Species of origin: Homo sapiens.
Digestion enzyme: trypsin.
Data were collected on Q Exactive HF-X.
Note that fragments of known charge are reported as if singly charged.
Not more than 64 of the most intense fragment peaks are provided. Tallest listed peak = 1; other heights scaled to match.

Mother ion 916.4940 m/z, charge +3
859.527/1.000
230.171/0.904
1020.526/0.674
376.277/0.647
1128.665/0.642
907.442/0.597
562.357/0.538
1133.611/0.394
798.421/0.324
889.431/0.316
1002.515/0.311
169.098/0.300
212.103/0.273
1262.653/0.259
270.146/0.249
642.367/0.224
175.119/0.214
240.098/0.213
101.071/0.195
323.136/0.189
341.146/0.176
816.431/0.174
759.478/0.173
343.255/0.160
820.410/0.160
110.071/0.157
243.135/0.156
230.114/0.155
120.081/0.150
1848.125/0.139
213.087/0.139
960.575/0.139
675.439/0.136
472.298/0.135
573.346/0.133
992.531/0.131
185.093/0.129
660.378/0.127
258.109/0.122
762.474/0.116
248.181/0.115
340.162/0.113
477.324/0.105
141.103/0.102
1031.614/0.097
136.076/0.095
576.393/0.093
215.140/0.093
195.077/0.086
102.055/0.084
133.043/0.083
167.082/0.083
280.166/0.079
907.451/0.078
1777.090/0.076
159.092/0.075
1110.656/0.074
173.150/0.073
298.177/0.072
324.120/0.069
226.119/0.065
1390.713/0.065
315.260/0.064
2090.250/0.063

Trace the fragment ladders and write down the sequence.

Precursor (3+) at m/z 916.4940: neutral mass 2746.460 Da.

For the y series, read from the C-terminus and start from water plus a proton (19.018):
y1 376.277: +357.259 = K(+229.16)
y2 562.357: +186.080 = W
y3 675.439: +113.082 = L/I
y4 762.474: +87.035 = S
y5 859.527: +97.053 = P
y6 960.575: +101.048 = T
y7 1031.614: +71.039 = A
y8 1128.665: +97.051 = P
From the last y ion to the intact peptide (MH+): 1618.80 = a gap that this step does not resolve

b series | from N-terminus | start H+ (1.007):
b1 343.255: +342.248 = L/I with the terminal +229.16
b2 472.298: +129.043 = E
b3 573.346: +101.048 = T
b4 660.378: +87.032 = S
b5 820.410: +160.032 = C(+57.02)
b6 907.442: +87.032 = S
b7 1020.526: +113.084 = L/I
b8 1133.611: +113.085 = L/I
b9 1262.653: +129.042 = E
b10 1390.713: +128.060 = Q

Between the cleavages of b 1390.713 and y 1128.665, by the precursor mass: 229.10 = a gap, perhaps Q + T

That gives (tmt)-LETSC(cam)SLLEQ{229.10}PATPSLWK(tmt); these steps do not settle the rest. Each L may be isoleucine.

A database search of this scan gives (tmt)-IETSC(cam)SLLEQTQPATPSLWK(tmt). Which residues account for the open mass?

- TQ: calculated 229.106, observed 229.10
Total: 2746.462 Da calculated, 2746.460 Da from the precursor.

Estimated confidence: high, 99%
What each peak is: 101.071 imm. Q, 102.055 imm. E, 133.043 imm. C(cam), 141.103 internal PA-CO, 159.092 imm. W, 167.082 internal PS-H2O, 169.098 internal PA, 185.093 internal PS, 212.103 internal QT-H2O, 215.140 internal LE-CO, 226.119 internal QP, 230.114 internal QT, 230.171 tag ion, 240.098 internal EQ-H2O, 243.135 internal LE, 258.109 internal EQ, 270.146 internal PAT, 280.166 internal PSL-H2O, 298.177 internal PSL, 315.260 a1+, 343.255 b1+, 376.277 y1+, 472.298 b2+, 562.357 y2+, 573.346 b3+, 642.367 b4-H2O+, 660.378 b4+, 675.439 y3+, 762.474 y4+, 820.410 b5+, 859.527 y5+, 889.431 b6-H2O+, 907.442 b6+, 960.575 y6+, 992.531 a7+, 1002.515 b7-H2O+, 1020.526 b7+, 1031.614 y7+, 1110.656 y8-H2O+, 1128.665 y8+, 1133.611 b8+, 1262.653 b9+, 1390.713 b10+